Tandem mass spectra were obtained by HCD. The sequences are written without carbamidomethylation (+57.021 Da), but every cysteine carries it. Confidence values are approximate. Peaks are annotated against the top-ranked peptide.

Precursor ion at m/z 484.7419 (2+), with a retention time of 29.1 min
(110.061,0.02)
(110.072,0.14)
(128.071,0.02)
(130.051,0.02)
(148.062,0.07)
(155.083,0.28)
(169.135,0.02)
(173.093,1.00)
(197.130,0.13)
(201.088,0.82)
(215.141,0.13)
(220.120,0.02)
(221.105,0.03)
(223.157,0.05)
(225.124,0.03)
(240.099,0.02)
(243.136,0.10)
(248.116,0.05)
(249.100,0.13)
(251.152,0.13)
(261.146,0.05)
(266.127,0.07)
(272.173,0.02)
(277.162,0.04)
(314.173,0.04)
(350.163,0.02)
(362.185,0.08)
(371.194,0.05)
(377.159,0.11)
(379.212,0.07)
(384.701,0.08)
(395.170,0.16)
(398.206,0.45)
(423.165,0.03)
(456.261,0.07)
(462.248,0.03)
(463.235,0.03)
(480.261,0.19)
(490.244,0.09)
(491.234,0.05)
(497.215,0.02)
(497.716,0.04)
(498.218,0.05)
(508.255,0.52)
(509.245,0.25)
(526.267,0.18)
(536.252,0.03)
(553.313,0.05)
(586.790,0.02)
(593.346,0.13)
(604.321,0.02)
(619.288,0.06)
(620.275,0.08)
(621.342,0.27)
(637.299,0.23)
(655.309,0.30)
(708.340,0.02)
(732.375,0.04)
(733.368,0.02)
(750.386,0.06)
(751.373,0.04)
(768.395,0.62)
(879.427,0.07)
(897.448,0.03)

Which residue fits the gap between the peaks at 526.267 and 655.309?
The step is 129.042; glutamate (E) has residue mass 129.043 and matches it.

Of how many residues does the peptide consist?
It has 8 residues.

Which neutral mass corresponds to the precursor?
967.469 Da, i.e. (m/z − 1.00728) × 2.

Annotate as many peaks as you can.
* 148.062 = y1 +E
* 261.146 = y2 +L
* 398.206 = y3 +H
* 526.267 = y4 +Q
* 655.309 = y5 +E
* 768.395 = y6 +L
* 384.701 = y6++
* 201.088 = b2 +AE
* 314.173 = b3 +L
* 708.340 = b6 +EQH
* 130.051 = y1-H2O
* 243.136 = y2-H2O
* 508.255 = y4-H2O
* 509.245 = y4-NH3
* 637.299 = y5-H2O
* 750.386 = y6-H2O
* 751.373 = y6-NH3
* 879.427 = y7-H2O
* 173.093 = a2
* 223.157 = int. HL-CO
* 251.152 = int. HL
* 266.127 = int. QH
* 371.194 = int. LEQ
* 377.159 = int. EQH-H2O
* 379.212 = int. QHL
* 395.170 = int. EQH
* 110.072 = H immonium

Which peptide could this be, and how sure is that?
AELEQHLE 99%